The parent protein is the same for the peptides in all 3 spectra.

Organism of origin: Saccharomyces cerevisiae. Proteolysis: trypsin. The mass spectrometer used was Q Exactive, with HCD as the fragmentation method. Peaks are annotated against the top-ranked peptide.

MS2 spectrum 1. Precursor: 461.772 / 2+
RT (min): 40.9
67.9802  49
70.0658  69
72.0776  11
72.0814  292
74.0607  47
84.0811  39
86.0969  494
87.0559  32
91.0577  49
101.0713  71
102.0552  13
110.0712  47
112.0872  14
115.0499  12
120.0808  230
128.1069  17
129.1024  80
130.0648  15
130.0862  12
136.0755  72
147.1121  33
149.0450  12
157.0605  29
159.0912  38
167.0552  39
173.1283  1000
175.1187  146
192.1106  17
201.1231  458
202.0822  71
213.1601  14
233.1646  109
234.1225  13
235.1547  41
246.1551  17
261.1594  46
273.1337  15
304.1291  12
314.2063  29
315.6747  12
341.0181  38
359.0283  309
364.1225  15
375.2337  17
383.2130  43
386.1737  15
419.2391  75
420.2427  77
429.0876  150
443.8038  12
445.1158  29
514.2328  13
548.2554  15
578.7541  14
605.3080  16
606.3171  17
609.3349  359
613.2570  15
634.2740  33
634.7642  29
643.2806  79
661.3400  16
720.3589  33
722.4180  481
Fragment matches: immonium V = 72.0814, a1 = 74.0607, immonium L/I = 86.0969, immonium R-NH3 = 112.0872, immonium F = 120.0808, a2 = 173.1283, y1 = 175.1187, b2 = 201.1231, internal VI = 213.1601, internal IF-CO = 233.1646, internal IF = 261.1594, b3 = 314.2063, y3 = 375.2337, y5 = 609.3349, y6 = 722.4180
First choice: TVIFSSIR
Posterior probability: 95%

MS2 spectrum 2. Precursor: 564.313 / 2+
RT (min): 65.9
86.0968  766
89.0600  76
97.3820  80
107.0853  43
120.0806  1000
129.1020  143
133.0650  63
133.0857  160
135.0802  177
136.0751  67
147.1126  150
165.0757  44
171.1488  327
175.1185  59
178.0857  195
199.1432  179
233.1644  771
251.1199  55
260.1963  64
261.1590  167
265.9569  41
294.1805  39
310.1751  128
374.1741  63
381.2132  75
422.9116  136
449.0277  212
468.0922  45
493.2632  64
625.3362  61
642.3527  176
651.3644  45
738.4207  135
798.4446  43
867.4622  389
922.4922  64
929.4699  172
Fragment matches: immonium L/I = 86.0968, immonium F = 120.0806, y1-H2O = 129.1020, immonium Y = 136.0751, y1 = 147.1126, a2 = 233.1644, b2 = 261.1590, y2 = 310.1751, internal ELM = 374.1741, y3 = 381.2132, y5 = 625.3362, y6 = 738.4207, y7 = 867.4622
First choice: FLELMLAYK
Posterior probability: 99%

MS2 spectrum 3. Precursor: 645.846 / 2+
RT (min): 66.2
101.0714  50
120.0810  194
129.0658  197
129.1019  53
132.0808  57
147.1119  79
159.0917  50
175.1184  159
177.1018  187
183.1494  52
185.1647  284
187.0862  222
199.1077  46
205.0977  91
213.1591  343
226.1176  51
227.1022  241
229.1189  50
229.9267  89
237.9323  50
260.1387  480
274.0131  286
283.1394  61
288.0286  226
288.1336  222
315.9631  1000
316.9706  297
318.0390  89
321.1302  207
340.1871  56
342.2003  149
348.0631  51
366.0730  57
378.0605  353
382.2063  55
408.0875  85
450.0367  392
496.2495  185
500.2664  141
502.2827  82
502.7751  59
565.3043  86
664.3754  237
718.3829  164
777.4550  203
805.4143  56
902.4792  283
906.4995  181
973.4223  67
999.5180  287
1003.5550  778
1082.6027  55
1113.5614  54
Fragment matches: immonium W = 159.0917, y1 = 175.1184, a2 = 260.1387, b2 = 288.1336, internal PEI = 340.1871, internal EIV = 342.2003, y8++ = 502.2827, y4 = 565.3043, y5 = 664.3754, y6 = 777.4550, y7 = 906.4995, y8 = 1003.5550
First choice: TWPEIVNYLR
Posterior probability: 99%

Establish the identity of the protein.
Antiviral helicase SKI2 (SKI2, P35207).

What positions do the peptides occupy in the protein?
TWPEIVNYLR (613-622), TVIFSSIR (735-742), FLELMLAYK (871-879).

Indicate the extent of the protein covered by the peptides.
Residues covered: 27; residues in the protein: 1287; coverage: 2%.